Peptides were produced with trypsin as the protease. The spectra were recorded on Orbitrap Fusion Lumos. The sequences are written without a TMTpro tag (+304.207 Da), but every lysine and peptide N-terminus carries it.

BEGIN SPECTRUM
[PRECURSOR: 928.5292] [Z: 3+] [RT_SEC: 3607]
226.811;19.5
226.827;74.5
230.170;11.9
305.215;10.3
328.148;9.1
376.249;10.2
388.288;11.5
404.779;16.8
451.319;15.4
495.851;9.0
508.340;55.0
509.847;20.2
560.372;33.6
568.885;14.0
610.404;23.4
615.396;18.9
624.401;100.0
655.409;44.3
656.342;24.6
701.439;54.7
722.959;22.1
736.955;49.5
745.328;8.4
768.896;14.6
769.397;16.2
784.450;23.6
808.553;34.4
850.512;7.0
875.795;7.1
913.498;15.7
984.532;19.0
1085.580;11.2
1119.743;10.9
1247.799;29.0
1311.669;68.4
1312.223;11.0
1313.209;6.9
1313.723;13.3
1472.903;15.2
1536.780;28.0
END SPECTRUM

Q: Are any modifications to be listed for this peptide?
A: None.

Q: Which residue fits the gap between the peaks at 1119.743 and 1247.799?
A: Subtraction gives 128.056, which matches the residue mass of glutamine (Q) (128.059).

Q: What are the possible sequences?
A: AKPITQPGAPETAEEFGK
ID confidence: very high, 99%
Not ruled out: none

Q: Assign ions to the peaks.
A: 305.22 intact tag; 328.15 int. PET; 376.25 b_1; 404.78 b_2 2+; 451.32 y_1; 508.34 y_2; 509.85 b_4 2+; 560.37 b_5 2+; 615.40 b_6-H2O 2+; 624.40 b_6 2+; 655.41 y_3; 656.34 y_9 2+; 701.44 b_8 2+; 736.96 b_9 2+; 768.90 y_12 2+; 769.40 y_12 2+ isotope; 784.45 y_4; 808.55 b_2; 913.50 y_5; 984.53 y_6; 1085.58 y_7; 1119.74 b_5; 1247.80 b_6; 1311.67 y_9; 1472.90 b_9; 1536.78 y_12

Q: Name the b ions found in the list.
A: b1, b2, b4, b5, b6, b8 and b9.

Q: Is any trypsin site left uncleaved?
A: Count: 0.

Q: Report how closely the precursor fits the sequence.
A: With a calculated m/z of 928.5302, the error comes to -1.0 ppm.